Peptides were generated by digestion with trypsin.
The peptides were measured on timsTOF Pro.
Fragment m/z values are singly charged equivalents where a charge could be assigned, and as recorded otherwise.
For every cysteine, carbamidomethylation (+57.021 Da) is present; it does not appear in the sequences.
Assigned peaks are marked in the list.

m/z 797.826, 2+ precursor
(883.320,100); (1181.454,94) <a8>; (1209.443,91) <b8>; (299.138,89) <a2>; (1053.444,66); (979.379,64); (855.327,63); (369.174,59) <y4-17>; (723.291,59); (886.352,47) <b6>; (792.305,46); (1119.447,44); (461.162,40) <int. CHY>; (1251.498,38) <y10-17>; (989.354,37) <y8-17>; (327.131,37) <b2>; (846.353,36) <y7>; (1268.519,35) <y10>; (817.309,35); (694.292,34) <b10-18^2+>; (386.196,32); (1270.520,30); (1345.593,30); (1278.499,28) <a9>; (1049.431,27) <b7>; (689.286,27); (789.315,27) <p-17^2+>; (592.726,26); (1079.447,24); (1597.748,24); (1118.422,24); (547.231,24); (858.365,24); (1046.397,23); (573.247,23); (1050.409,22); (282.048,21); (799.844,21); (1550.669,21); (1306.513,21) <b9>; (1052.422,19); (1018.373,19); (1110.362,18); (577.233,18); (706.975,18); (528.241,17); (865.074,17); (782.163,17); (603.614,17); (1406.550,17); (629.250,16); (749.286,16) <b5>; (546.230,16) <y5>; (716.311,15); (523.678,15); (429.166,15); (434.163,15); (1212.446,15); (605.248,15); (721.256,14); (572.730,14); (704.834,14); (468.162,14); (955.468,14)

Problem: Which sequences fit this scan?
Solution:
1. YYYVCHYCPVGN - high, 99%

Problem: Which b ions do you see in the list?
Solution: b2, b5, b6, b7, b8 and b9.

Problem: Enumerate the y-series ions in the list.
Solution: y5, y7 and y10.

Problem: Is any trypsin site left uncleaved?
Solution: None were missed.